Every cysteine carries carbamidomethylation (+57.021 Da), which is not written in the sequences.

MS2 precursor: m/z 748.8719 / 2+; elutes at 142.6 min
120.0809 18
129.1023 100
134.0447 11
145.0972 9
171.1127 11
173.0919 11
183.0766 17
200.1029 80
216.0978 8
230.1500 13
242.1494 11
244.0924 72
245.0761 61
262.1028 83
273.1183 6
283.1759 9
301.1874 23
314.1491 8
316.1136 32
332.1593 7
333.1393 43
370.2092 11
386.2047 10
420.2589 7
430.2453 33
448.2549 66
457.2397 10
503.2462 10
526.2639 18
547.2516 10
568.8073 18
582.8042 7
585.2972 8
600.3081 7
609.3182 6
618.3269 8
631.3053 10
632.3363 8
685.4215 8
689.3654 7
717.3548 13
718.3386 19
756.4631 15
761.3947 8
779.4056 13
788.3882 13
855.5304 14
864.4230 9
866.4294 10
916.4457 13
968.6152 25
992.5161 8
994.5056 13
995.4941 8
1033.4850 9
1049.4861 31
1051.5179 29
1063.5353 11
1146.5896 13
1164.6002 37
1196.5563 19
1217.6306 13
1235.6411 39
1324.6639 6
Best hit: ATKFPSFSQGLAQD (high)
Modified residues: none | Formula: C67H101N17O22 | Error: -1.0 ppm | Share of listed intensity explained: 76% | Precursor neutral mass: 1495.729 Da | Order not fixed by the main ion series: A1-T2, P5-S6
Peaks accounted for: 120.0809 = Imm-F, 134.0447 = y1, 145.0972 = a2, 171.1127 = int GL, 173.0919 = b2, 200.1029 = int AQ, 216.0978 = int SQ, 230.1500 = int TK, 242.1494 = int GLA, 244.0924 = y2-H2O, 245.0761 = y2-NH3, 262.1028 = y2, 273.1183 = int SQG, 283.1759 = b3-H2O, 301.1874 = b3, 314.1491 = int FPS-H2O, 316.1136 = y3-NH3, 332.1593 = int FPS, 333.1393 = y3, 370.2092 = int QGLA, 386.2047 = int SQGL, 420.2589 = a4, 430.2453 = b4-H2O, 448.2549 = b4, 503.2462 = y5, 526.2639 = b10²⁺, 547.2516 = int PSFSQ, 582.8042 = b11²⁺, 609.3182 = b12-H2O²⁺, 618.3269 = b12²⁺, 631.3053 = y6, 632.3363 = b6, 718.3386 = y7, 761.3947 = b7-H2O, 779.4056 = b7, 866.4294 = b8, 994.5056 = b9, 1049.4861 = y10, 1051.5179 = b10, 1146.5896 = b11-H2O, 1164.6002 = b11, 1196.5563 = y11, 1217.6306 = b12-H2O, 1235.6411 = b12, 1324.6639 = y12

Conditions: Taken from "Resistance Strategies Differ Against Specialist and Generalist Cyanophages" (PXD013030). Proteins were proteolysed with trypsin. Acquisition: HCD on Q Exactive.